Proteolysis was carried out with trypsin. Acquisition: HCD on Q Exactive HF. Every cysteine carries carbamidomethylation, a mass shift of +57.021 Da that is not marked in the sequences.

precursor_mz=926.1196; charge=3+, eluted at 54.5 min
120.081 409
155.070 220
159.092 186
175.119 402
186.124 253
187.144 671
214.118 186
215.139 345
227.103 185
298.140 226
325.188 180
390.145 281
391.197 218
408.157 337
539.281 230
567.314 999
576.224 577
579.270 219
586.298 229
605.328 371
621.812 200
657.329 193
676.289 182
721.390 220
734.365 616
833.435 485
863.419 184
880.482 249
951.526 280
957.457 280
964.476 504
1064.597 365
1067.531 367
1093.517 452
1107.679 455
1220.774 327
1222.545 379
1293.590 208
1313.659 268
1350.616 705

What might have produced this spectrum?
#1 TIDELKEQVDAALGAEEMVETLTDR [0.99]

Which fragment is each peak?
175.119: y1
187.144: a2
215.139: b2
391.197: y3
586.298: b10^2
605.328: y5
621.812: b11^2
657.329: b12^2
734.365: y6
833.435: y7
964.476: y8
1093.517: y9
1222.545: y10
1293.590: y11
1313.659: b12
1350.616: y12
Probable co-eluting peptide: NVFDEAILAALEPPEPK (2+), giving b2 214.118, y5 567.314, b6 676.289, y8 880.482, y10 1064.597